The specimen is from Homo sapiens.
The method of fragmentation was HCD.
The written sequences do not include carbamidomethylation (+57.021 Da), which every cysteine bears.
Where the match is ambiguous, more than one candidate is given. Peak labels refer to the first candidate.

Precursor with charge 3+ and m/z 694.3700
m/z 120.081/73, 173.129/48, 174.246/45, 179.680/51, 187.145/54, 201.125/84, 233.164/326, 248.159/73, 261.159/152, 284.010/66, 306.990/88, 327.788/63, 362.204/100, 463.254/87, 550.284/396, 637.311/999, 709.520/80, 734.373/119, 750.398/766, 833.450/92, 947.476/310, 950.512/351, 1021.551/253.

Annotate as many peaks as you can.
immonium F at 120.08, SL-CO internal at 173.13, SL internal at 201.13, a2 at 233.16, y2 at 248.16, b2 at 261.16, b3 at 362.20, y4 at 463.25, y5 at 550.28, y6 at 637.31, b7 at 734.37, y7 at 750.40, b8 at 833.45, b9 at 947.48, y9 at 950.51, y10 at 1021.55

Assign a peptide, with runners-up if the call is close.
IFTSGEVVNLASLISSTNTK
Estimated probability: 90%

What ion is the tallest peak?
m/z 637.311, ion y6, the last 6 residues (SSTNTK), charge 1+.

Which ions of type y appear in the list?
y2, y4, y5, y6, y7, y9 and y10.

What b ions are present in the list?
b2, b3, b7, b8 and b9.